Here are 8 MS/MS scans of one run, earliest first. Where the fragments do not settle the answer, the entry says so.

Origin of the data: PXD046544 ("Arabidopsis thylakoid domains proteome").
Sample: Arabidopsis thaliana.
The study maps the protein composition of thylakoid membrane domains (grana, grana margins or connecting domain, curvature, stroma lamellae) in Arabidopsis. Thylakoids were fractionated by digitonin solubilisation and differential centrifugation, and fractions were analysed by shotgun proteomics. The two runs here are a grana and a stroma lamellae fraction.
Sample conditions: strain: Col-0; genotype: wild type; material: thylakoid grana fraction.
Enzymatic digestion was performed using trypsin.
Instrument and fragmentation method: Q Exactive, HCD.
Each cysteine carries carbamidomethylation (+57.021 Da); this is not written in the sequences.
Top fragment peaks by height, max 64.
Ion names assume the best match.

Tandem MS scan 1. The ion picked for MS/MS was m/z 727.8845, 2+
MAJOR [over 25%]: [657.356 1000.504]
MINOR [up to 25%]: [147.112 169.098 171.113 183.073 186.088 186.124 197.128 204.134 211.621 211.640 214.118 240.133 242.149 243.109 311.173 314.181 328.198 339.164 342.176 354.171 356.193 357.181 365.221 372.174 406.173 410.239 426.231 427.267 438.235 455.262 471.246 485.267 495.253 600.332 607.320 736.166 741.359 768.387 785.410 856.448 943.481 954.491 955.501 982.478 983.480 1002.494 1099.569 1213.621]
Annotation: [(1000.504, "y11"), (657.356, "y7"), (204.134, "y2"), (427.267, "a5"), (356.193, "b4"), (1099.569, "y12"), (171.113, "b2"), (943.481, "y10"), (856.448, "y9"), (455.262, "b5"), (342.176, "internal GANV"), (438.235, "b5-NH3"), (600.332, "y6"), (768.387, "y8-NH3"), (785.410, "y8"), (242.149, "b3"), (186.124, "y2-H2O"), (243.109, "internal GAN"), (186.088, "internal AN"), (214.118, "internal NV"), (983.480, "y11-NH3"), (339.164, "b4-NH3"), (328.198, "a4"), (495.253, "b6-NH3"), (1213.621, "y13"), (485.267, "y5-H2O"), (147.112, "y1"), (607.320, "y13 2+")]
Candidates: {"LGANVGSAQGPT[Formyl]GLGK": 0.85}
PTMs: formylation on T12 | Elemental formula: C61H103N19O22 | Calculated mass: 1453.7525 Da | Matched intensity: 79% | Source protein: Photosystem II CP43 reaction center protein (psbC, P56778) | Protein positions: 324-339 | Species: Arabidopsis thaliana | Residues the ladder does not order: L1-G2, P11-L14

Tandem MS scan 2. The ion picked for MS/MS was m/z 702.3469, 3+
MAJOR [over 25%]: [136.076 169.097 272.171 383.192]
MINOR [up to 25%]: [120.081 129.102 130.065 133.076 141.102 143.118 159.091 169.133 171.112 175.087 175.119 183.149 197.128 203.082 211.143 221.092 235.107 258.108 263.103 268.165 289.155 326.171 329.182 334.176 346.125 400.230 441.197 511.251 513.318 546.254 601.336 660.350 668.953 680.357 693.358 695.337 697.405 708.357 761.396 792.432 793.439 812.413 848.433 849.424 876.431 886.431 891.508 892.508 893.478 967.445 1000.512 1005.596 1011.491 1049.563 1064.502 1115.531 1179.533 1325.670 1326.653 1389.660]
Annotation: [(136.076, "Imm-Y"), (272.171, "y2"), (383.192, "internal PAVD"), (143.118, "a2"), (400.230, "y3"), (513.318, "y4"), (175.119, "y1"), (171.112, "b2"), (326.171, "internal DPL"), (268.165, "internal PAV"), (1179.533, "y10"), (1064.502, "y9"), (1389.660, "y12"), (761.396, "y6"), (334.176, "b3"), (660.350, "y5"), (1115.531, "y10-CH4SO"), (886.431, "y16 2+"), (848.433, "y7"), (1325.670, "y12-CH4SO"), (695.337, "y12 2+"), (441.197, "internal DPLD"), (601.336, "b6")]
Candidates: {"GIYPAVDPLDS[Formyl]TSTM[Oxidation]LQPR": 0.45, "GIYPAVDPLDSTS[Formyl]TM[Oxidation]LQPR": 0.30, "GIYPAVDPLDST[Formyl]STM[Oxidation]LQPR": 0.15}
Source protein: ATP synthase subunit beta, chloroplastic (atpB, P19366) | Protein positions: 360-378 | Species: Arabidopsis thaliana

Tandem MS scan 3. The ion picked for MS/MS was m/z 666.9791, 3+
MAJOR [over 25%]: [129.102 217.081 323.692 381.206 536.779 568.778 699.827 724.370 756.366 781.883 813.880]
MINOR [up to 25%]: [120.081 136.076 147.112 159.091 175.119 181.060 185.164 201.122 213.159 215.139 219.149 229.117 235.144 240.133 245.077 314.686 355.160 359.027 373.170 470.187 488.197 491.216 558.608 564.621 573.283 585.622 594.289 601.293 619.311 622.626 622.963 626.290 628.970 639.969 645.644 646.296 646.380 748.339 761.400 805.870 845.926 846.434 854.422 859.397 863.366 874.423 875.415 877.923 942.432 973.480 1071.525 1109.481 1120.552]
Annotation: [(781.883, "y12-CH4SO 2+"), (813.880, "y12 2+"), (323.692, "y4 2+"), (756.366, "y11 2+"), (724.370, "y11-CH4SO 2+"), (699.827, "y10 2+"), (381.206, "y5 2+"), (217.081, "a2"), (536.779, "y8-CH4SO 2+"), (568.778, "y8 2+"), (175.119, "y1"), (488.197, "b4"), (846.434, "y13-CH4SO 2+ 13C"), (594.289, "y9-CH4SO 2+"), (120.081, "Imm-F"), (645.644, "precursor-CH4SO 3+"), (845.926, "y13-CH4SO 2+"), (585.622, "y13 3+"), (877.923, "y13 2+"), (646.380, "y4"), (761.400, "y5"), (245.077, "b2"), (626.290, "y9 2+"), (470.187, "b4-H2O"), (373.170, "b3"), (201.122, "internal DL-CO"), (355.160, "b3-H2O"), (229.117, "internal DL"), (159.091, "Imm-W"), (491.216, "internal DLFD"), (748.339, "b6"), (863.366, "b7"), (859.397, "y6-NH3")]
Candidates: {"DEKDLFDIM[Oxidation]DDW[Oxidation]LRR": 0.70}

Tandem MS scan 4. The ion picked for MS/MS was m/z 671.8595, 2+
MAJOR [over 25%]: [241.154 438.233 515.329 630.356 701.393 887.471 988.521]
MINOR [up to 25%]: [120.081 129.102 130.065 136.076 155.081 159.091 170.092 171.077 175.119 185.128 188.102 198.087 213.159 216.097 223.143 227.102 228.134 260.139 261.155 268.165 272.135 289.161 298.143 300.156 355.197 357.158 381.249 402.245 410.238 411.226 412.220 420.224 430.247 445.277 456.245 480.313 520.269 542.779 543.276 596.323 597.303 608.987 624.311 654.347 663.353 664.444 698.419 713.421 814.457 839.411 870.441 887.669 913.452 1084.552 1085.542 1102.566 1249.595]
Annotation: [(701.393, "y6"), (887.471, "y7"), (630.356, "y5"), (515.329, "y4"), (241.154, "b2"), (988.521, "y8"), (438.233, "b4-H2O"), (402.245, "y3"), (456.245, "b4"), (1085.542, "y9-NH3"), (355.197, "b3"), (216.097, "internal NT"), (289.161, "y2"), (1102.566, "y9"), (228.134, "internal IN"), (175.119, "y1"), (624.311, "b5-H2O"), (1084.552, "y9-H2O"), (159.091, "Imm-W"), (543.276, "y9-NH3 2+"), (198.087, "internal NT-H2O"), (188.102, "internal NT-CO"), (542.779, "y9-H2O 2+"), (213.159, "a2"), (272.135, "y2-NH3"), (870.441, "y7-NH3"), (300.156, "internal ADI"), (223.143, "b2-H2O")]
Candidates: {"[Formyl]-VINTWADIINR": 0.90}
PTMs: formylation on the N-terminus | Elemental formula: C60H95N17O18 | Calculated mass: 1341.7041 Da | Matched intensity: 76% | Source protein: Photosystem II protein D1 (psbA, P83755) | Protein positions: 313-323 | Species: Arabidopsis thaliana | Residues the ladder does not order: V1-I2

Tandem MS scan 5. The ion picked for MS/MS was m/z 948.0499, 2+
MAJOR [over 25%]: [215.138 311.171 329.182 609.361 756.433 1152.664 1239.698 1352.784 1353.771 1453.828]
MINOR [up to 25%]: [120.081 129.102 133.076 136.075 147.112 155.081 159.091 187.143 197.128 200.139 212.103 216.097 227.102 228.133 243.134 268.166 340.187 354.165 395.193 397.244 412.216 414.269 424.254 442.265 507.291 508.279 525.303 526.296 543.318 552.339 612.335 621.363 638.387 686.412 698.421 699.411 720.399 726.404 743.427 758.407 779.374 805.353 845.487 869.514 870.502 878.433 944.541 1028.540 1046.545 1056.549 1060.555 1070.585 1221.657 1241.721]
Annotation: no assignments
Candidates: unassigned

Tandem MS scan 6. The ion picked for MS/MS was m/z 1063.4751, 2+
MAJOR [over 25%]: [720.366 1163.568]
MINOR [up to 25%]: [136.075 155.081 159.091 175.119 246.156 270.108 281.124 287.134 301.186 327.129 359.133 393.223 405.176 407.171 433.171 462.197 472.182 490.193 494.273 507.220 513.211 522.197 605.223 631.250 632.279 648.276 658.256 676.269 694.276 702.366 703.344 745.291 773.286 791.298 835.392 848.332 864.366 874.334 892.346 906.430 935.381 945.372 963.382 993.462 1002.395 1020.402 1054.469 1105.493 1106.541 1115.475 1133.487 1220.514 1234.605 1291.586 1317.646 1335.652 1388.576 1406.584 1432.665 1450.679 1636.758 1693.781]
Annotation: [(720.366, "y6"), (1163.568, "y11"), (270.108, "b3"), (993.462, "y9"), (791.298, "b7"), (1335.652, "y13"), (1450.679, "y14"), (1234.605, "y12"), (648.276, "a6"), (405.176, "a4"), (1406.584, "b14"), (676.269, "b6"), (490.193, "b5"), (433.171, "b4"), (494.273, "y4"), (1693.781, "y16"), (835.392, "y7"), (1106.541, "y10"), (906.430, "y8"), (175.119, "y1"), (1636.758, "y15"), (963.382, "b9"), (159.091, "Imm-W"), (1054.469, "precursor-H2O 2+"), (945.372, "b9-H2O"), (1133.487, "b11"), (892.346, "b8"), (246.156, "y2"), (393.223, "y3"), (522.197, "internal DYGW"), (874.334, "b8-H2O"), (1105.493, "a11"), (773.286, "b7-H2O"), (155.081, "b2"), (462.197, "a5"), (407.171, "internal YGW"), (1020.402, "b10"), (703.344, "y6-NH3"), (1388.576, "b14-H2O"), (658.256, "b6-H2O"), (136.075, "Imm-Y"), (472.182, "b5-H2O"), (1002.395, "b10-H2O"), (1115.475, "b11-H2O"), (1432.665, "y14-H2O"), (1220.514, "b12"), (359.133, "internal GWD"), (1317.646, "y13-H2O")]
Candidates: {"PGDYGWDTAGLSADPETFAR": 0.99}
PTMs: none | Elemental formula: C94H132N24O33 | Calculated mass: 2124.9389 Da | Matched intensity: 94% | Residues the ladder does not order: P1-G2, P15-E16

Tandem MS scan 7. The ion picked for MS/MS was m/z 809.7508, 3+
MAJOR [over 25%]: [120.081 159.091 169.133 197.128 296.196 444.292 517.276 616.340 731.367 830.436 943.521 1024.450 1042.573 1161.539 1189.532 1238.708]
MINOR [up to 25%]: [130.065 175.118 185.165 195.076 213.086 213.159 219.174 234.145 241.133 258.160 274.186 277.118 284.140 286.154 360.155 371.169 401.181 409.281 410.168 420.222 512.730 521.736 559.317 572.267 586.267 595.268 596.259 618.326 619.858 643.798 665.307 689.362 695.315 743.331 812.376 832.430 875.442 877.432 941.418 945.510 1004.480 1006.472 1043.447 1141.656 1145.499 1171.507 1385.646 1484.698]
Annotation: [(120.081, "Imm-F"), (1189.532, "b9"), (830.436, "y8"), (1238.708, "y12"), (731.367, "y7"), (943.521, "y9"), (616.340, "y6"), (197.128, "internal PV"), (444.292, "y4"), (1024.450, "b8-H2O"), (296.196, "internal PVV"), (169.133, "internal PV-CO"), (1161.539, "a9"), (512.730, "b8-H2O 2+"), (941.418, "b7"), (665.307, "b5"), (586.267, "b9-H2O 2+"), (812.376, "b6"), (1141.656, "y11"), (521.736, "b8 2+"), (409.281, "internal PVVL"), (175.118, "y1"), (1385.646, "b11"), (619.858, "y12 2+"), (643.798, "b10 2+"), (185.165, "internal VL-CO"), (595.268, "b9 2+"), (274.186, "y2"), (213.159, "internal VL"), (559.317, "y5"), (277.118, "internal FE")]
Candidates: {"RM[Dioxidation]PTFFETFPVVLVDGDGIVR": 0.80}

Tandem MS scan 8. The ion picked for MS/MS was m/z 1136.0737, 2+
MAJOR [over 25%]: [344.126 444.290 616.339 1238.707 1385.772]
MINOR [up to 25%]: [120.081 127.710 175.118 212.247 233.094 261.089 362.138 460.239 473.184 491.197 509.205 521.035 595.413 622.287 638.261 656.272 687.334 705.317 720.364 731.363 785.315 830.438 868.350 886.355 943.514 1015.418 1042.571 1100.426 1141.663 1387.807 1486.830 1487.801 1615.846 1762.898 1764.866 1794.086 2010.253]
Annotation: [(1238.707, "y12"), (616.339, "y6"), (444.290, "y4"), (1385.772, "y13"), (344.126, "b3-H2O"), (1486.830, "y14"), (491.197, "b4-H2O"), (362.138, "b3"), (656.272, "b5"), (1615.846, "y15"), (943.514, "y9"), (868.350, "b7-H2O"), (785.315, "b6"), (1015.418, "b8-H2O"), (886.355, "b7"), (731.363, "y7"), (830.438, "y8"), (120.081, "Imm-F"), (638.261, "b5-H2O"), (233.094, "a2"), (261.089, "b2"), (1042.571, "y10"), (509.205, "b4"), (175.118, "y1"), (1141.663, "y11")]
Candidates: {"M[Oxidation]P[Oxidation]TFFETFPVVLVDGDGIVR": 0.90}
PTMs: oxidation on M1 and oxidation on P2 | Elemental formula: C105H159N23O31S | Calculated mass: 2270.1293 Da | Matched intensity: 77% | Source protein: Photosystem II CP47 reaction center protein (psbB, P56777) | Protein positions: 359-378 | Species: Arabidopsis thaliana | Residues the ladder does not order: M1-P2, G15-D16, G17-V19